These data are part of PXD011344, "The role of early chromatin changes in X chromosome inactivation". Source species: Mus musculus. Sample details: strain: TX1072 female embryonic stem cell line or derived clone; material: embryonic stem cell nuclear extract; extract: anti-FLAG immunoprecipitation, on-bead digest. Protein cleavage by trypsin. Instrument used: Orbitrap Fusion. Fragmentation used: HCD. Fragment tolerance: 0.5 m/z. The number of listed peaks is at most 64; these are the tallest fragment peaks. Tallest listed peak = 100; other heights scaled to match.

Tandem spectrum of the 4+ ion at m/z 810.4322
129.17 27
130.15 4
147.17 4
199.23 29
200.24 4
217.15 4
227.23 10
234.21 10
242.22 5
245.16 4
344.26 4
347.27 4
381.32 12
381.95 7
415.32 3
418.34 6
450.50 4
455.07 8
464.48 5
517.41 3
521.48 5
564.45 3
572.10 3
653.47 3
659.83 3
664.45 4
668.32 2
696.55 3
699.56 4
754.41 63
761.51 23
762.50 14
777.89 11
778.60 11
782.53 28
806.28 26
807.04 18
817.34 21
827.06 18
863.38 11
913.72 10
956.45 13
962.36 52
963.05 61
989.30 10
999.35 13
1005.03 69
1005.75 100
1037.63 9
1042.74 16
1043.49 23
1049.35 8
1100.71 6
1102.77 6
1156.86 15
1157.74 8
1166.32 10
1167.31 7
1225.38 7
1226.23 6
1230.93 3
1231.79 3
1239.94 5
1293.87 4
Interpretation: ILKGQLHHNTGEETRLEMDKFPFVALSK, high
Mods: none
Precursor error: +0.9 ppm
Backbone bonds with an ion: 16 of 27
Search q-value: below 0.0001
Order not shown by the fragments: G4-L6, G11-K20
Matched peaks: 129.17 [y1-H2O+], 147.17 [y1+], 199.23 [a2+], 217.15 [y2-NH3+], 227.23 [b2+], 234.21 [y2+], 347.27 [y3+], 381.32 [y7++], 418.34 [y4+], 455.07 [y8++], 464.48 [b8++], 517.41 [y5+], 521.48 [b9++], 653.47 [b6+], 664.45 [y6+], 761.51 [y7+], 762.50 [y7+ isotope], 777.89 [b20+++], 806.28 [precursor-H2O++++], 817.34 [y21+++], 827.06 [b21+++], 956.45 [y16++ or y25-H2O+++], 962.36 [y25+++], 1005.03 [y26+++], 1042.74 [y27+++], 1049.35 [y18++], 1156.86 [y20++], 1166.32 [b20++], 1225.38 [y21++], 1239.94 [b21++], 1293.87 [y22++]